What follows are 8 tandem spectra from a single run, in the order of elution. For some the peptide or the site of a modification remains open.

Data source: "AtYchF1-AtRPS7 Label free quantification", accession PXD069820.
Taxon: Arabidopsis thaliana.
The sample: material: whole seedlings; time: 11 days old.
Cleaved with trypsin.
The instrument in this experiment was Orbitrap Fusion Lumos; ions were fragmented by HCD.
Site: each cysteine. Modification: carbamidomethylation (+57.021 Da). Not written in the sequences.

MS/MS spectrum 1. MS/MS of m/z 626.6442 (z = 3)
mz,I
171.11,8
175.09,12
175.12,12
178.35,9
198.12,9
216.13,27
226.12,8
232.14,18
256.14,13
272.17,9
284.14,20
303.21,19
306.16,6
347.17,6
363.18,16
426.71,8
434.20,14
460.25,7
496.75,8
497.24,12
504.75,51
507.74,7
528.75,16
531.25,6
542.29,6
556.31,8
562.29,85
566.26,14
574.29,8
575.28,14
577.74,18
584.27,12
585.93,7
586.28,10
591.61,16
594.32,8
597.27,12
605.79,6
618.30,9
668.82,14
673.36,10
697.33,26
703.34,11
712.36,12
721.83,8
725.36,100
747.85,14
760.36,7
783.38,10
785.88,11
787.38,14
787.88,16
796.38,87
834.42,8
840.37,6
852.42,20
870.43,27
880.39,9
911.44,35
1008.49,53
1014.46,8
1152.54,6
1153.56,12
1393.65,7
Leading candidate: FFETSLLEWMYGNLK, likely, 75%; KASKPTGPSGSPWYGSDR, unlikely, 10%
More than one sequence is compatible with the scan.
Precursor neutral mass: 1876.911 Da
Explained peaks, assuming the first:
216.13 → y4++
363.18 → y6++
594.32 → y5
725.36 → b6
783.38 → y13-H2O++
911.44 → y7
1153.56 → b9

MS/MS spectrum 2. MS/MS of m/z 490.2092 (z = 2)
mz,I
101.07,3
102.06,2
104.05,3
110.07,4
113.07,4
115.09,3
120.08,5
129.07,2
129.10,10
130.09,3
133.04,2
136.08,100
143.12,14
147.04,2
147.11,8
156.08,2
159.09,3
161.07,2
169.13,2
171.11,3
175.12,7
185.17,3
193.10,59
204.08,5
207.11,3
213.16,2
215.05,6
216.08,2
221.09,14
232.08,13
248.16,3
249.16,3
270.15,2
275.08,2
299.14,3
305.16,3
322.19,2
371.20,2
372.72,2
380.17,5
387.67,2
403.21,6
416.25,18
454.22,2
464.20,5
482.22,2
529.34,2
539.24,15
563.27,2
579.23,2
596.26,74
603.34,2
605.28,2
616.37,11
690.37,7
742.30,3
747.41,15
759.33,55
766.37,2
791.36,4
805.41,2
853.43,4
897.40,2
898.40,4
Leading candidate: GYYGGCFR, confident, 99%
Formula: C44H58N12O12S
Theoretical neutral mass: 978.4018 Da
Intensity explained: 62%
Backbone bonds with an ion: 6 of 7
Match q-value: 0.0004
Precursor neutral mass: 978.404 Da
Explained peaks:
120.08 → Imm-F
133.04 → Imm-C(cam)
136.08 → Imm-Y
175.12 → y1
193.10 → a2
221.09 → b2
275.08 → internal GGC
305.16 → y2-NH3
322.19 → y2
380.17 → y6++
482.22 → y3
539.24 → y4
579.23 → y5-NH3
596.26 → y5
742.30 → y6-NH3
759.33 → y6

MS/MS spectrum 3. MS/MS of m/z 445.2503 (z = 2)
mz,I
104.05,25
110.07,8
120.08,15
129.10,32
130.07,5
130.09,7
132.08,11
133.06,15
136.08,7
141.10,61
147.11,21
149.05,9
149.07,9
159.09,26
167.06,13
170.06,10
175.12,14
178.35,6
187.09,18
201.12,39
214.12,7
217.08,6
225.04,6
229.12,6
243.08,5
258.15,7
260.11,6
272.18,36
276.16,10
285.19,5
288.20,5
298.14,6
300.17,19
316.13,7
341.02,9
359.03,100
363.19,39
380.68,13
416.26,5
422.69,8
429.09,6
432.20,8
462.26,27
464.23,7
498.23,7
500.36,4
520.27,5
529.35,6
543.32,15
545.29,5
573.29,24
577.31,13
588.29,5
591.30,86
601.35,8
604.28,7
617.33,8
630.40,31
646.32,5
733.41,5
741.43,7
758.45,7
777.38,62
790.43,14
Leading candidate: VGGVLAMSR, probable, 90%
Formula: C37H68N12O11S
Theoretical neutral mass: 888.4851 Da
Intensity explained: 11%
Backbone bonds with an ion: 6 of 8
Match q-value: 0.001
Precursor neutral mass: 888.486 Da
Explained peaks:
104.05 → Imm-M
129.10 → a2
175.12 → y1
214.12 → b3
464.23 → y4
577.31 → y5
733.41 → y7
790.43 → y8
Apparently also in the isolation window: MQTLQLR (2+), giving b2 260.11, y2 288.20, y3 416.26, y4 529.35, y5 630.40, y6 758.45

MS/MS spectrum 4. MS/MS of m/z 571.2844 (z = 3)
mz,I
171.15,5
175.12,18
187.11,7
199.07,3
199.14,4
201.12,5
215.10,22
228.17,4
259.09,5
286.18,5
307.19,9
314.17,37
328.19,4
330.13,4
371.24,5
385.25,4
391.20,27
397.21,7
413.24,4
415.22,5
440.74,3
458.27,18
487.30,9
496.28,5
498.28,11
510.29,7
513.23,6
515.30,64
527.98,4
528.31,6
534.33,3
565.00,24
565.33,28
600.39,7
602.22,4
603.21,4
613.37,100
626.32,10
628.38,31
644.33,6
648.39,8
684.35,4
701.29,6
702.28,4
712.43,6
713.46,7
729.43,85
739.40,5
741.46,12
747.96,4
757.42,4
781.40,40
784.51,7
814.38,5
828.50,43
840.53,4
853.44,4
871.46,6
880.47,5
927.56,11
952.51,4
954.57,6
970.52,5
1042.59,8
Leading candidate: QNFDDVLVPADHVSR, probable, 90%
Formula: C74H114N22O25
Theoretical neutral mass: 1710.8325 Da
Intensity explained: 16%
Backbone bonds with an ion: 5 of 14
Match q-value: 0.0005
Precursor neutral mass: 1710.831 Da
Explained peaks:
175.12 → y1
391.20 → y7++
440.74 → y8++
498.28 → y4
602.22 → b5-H2O
603.21 → b5-NH3
684.35 → y6
701.29 → b6-H2O
702.28 → b6-NH3
781.40 → y7
814.38 → b7-H2O
880.47 → y8
Apparently also in the isolation window: VDVVTLGPSVR (2+), giving b2 215.10, b3 314.17, b4 413.24, y4 458.27, y5 515.30, y6 628.38, y7 729.43, y8 828.50, y9 927.56, y10 1042.59

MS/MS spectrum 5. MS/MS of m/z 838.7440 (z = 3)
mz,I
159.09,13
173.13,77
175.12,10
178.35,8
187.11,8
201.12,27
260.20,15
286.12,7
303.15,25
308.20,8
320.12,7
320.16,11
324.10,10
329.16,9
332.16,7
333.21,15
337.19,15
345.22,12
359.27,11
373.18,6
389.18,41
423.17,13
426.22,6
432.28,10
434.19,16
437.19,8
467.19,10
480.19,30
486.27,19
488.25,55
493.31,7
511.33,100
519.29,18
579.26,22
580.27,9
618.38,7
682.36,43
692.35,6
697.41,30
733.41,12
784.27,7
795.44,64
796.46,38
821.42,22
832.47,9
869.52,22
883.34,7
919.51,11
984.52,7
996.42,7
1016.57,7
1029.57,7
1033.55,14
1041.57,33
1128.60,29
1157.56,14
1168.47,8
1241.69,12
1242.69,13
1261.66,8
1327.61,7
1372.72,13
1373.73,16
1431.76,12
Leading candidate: SLGDMNDNHVGIDINSVDSVVSVK, probable, 90%
Formula: C104H172N30O40S
Theoretical neutral mass: 2513.2068 Da
Intensity explained: 19%
Backbone bonds with an ion: 10 of 23
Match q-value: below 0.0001
Precursor neutral mass: 2513.210 Da
Explained peaks:
173.13 → a2
201.12 → b2
333.21 → y3
432.28 → y4
618.38 → y6
733.41 → y7
832.47 → y8
919.51 → y9
1033.55 → y10
1157.56 → y22++
1261.66 → y12
1431.76 → y14

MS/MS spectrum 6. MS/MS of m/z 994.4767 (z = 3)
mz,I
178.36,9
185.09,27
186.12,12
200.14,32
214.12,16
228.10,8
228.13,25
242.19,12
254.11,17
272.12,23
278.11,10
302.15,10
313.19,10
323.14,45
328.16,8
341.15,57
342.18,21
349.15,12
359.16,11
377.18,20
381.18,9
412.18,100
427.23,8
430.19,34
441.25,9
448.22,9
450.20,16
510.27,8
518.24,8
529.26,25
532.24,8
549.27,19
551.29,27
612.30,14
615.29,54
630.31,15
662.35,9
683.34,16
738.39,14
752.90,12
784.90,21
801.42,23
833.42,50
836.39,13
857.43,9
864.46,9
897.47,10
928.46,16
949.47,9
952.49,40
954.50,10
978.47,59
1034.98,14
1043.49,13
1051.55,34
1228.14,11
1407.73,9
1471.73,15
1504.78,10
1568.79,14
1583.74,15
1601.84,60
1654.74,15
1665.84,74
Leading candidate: NINVNVVCPGFIASDMTAELGEDMEKK, probable, 90%
Formula: C126H205N33O44S3
Theoretical neutral mass: 2980.3980 Da
Intensity explained: 11%
Backbone bonds with an ion: 7 of 26
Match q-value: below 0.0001
Precursor neutral mass: 2980.408 Da
Explained peaks:
200.14 → a2
228.13 → b2
342.18 → b3
381.18 → y6-H2O++
441.25 → b4
836.39 → y7
949.47 → y8
1034.98 → y19++
1654.74 → y15

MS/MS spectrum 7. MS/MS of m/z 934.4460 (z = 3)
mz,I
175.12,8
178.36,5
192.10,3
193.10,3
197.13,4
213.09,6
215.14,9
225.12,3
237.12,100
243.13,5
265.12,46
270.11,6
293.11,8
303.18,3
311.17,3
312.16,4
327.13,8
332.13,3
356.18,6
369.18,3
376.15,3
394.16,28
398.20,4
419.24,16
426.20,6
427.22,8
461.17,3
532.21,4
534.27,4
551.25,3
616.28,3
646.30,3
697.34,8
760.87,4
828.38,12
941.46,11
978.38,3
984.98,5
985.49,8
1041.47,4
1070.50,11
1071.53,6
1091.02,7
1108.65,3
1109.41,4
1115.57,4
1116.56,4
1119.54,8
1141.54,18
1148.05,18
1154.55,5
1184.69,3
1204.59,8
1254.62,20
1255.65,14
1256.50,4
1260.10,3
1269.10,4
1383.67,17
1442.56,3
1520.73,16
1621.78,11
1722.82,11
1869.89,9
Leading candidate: TYELGGPDVFTTHELAEIMYDMIR, confident, 99%
Formula: C125H189N29O40S2
Theoretical neutral mass: 2800.3088 Da
Intensity explained: 80%
Backbone bonds with an ion: 20 of 23
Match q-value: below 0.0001
Precursor neutral mass: 2800.316 Da
Explained peaks:
175.12 → y1
213.09 → internal PD
215.14 → internal EL-CO
225.12 → internal EL-H2O
237.12 → a2
243.13 → internal EL
265.12 → b2
270.11 → internal GPD
293.11 → internal YE
312.16 → internal PDV
327.13 → internal GGPD
369.18 → internal GPDV
376.15 → b3-H2O
394.16 → b3
419.24 → y3
534.27 → y4
697.34 → y5
760.87 → y12++
828.38 → y6
941.46 → y7
984.98 → y16++
985.49 → y16++ iso1
1070.50 → y8
1091.02 → y18++
1119.54 → y19++
1141.54 → y9
1148.05 → y20++
1204.59 → y21++
1254.62 → y10
1260.10 → y22-H2O++
1269.10 → y22++
1383.67 → y11
1520.73 → y12
1621.78 → y13
1722.82 → y14
1869.89 → y15

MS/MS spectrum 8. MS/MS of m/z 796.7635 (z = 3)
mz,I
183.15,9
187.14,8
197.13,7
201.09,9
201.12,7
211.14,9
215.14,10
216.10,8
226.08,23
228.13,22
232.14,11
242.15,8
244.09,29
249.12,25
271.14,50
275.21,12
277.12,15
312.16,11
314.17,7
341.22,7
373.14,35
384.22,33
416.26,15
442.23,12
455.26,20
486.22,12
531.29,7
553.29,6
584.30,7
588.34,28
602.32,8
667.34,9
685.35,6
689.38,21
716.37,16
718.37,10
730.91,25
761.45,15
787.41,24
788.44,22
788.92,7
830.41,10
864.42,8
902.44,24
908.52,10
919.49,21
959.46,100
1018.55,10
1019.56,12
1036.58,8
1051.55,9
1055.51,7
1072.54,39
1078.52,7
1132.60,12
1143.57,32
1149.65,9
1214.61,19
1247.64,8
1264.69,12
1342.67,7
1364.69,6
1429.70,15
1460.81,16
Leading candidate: (ac)-SNELLTIDPVDLQFPFELKK, confident, 99%
Formula: C111H174N24O34
Theoretical neutral mass: 2387.2624 Da
Intensity explained: 23%
Backbone bonds with an ion: 10 of 19
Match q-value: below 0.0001
Precursor neutral mass: 2387.269 Da
Explained peaks:
216.10 → a2
226.08 → b2-H2O
244.09 → b2
275.21 → y2
312.16 → internal DPV
373.14 → b3
486.22 → b4
730.91 → y12++
761.45 → y6
908.52 → y7
1019.56 → y8-NH3
1036.58 → y8
1149.65 → y9
1264.69 → y10
1460.81 → y12
Apparently also in the isolation window: FEDNFDATSNLNVMVTPTDKK (3+), giving b2 277.12, y5 588.34, y6 689.38, y8 919.49, y9 1018.55, y10 1132.60